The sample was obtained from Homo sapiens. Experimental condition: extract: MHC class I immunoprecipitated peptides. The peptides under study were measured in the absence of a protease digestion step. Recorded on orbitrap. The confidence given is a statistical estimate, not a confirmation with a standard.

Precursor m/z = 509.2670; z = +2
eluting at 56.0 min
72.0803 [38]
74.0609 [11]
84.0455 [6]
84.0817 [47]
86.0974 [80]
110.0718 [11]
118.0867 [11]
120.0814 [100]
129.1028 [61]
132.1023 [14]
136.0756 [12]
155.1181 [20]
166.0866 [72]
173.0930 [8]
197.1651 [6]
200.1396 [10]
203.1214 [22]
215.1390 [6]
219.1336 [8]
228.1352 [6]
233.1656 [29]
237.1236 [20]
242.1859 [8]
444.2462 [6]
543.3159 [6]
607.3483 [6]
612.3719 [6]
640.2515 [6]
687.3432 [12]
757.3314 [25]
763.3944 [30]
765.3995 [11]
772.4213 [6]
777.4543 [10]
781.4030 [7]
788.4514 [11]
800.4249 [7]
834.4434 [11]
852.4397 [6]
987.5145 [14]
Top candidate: KTISSYTAF - probable, 90%
Modifications: none | Chemical formula: C47H72N10O15 | Calculated mass: 1016.5179 Da | Explained intensity: 52% | Cleavages seen: 2 of 8 | Source protein: Pre-mRNA-processing-splicing factor 8 (PRPF8, Q6P2Q9) | Location: 1925-1933 | Species: Homo sapiens | Precursor neutral mass: 1016.519 Da | Order not fixed by the main ion series: K1-T7
Assigned peaks: 120.0814 immonium F, 86.0974 immonium L/I, 166.0866 y1+, 84.0817 immonium K-NH3, 763.3944 b7-H2O+, 237.1236 y2+, 136.0756 immonium Y, 74.0609 immonium T, 834.4434 b8-H2O+, 173.0930 int. TA, 781.4030 b7+, 215.1390 int. TI, 852.4397 b8+